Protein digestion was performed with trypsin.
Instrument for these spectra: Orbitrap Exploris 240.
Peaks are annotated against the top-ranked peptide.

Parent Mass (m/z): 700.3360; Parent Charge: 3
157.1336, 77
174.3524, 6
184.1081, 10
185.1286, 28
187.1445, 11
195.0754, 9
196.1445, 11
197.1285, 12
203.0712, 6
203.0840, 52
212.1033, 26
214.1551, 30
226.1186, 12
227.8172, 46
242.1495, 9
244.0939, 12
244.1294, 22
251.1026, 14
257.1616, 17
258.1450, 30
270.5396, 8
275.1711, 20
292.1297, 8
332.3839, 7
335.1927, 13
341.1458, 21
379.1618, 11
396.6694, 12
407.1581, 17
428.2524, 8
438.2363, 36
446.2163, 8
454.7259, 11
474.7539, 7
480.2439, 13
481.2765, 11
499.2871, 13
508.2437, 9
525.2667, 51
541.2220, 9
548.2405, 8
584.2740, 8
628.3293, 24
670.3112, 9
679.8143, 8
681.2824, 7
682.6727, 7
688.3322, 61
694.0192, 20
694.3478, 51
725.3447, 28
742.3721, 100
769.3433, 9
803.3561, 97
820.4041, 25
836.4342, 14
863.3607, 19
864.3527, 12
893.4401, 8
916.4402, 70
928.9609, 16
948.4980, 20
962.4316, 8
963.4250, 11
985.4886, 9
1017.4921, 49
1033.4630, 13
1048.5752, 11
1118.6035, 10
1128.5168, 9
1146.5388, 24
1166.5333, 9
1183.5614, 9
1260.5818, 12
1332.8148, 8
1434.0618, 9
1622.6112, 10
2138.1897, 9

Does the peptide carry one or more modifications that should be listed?
None.

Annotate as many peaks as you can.
y2 +QK (275.1711), y3 +Y (438.2363), y4 +S (525.2667), y5 +Y (688.3322), y6 +D (803.3561), y7 +L (916.4402), y8 +T (1017.4921), y9 +E (1146.5388), y10 +N (1260.5818), b2 +AL (185.1286), b4 +DK (428.2524), b5 +A (499.2871), b6 +E (628.3293), b7 +N (742.3721), b11 (1183.5614), y2-18 (257.1616), y2-17 (258.1450), y4-17 (508.2437), y5-18 (670.3112), y9-18 (1128.5168), b5-18 (481.2765), b7-17 (725.3447), b11-17 (1166.5333), a2 (157.1336), int. NP-28 (184.1081), int. NP (212.1033), int. EN (244.0939), int. DK (244.1294), int. YS (251.1026), int. YQ (292.1297), int. ENP (341.1458), int. SYQ (379.1618)

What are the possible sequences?
ALDKAENPNETLDYSYQK (99%)

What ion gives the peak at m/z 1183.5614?
For m/z 1183.5614, the assignment is b11: the first 11 residues (ALDKAENPNET), charge 1+.

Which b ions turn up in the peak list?
b2, b4, b5, b6, b7 and b11.

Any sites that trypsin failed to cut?
1 altogether: after K4.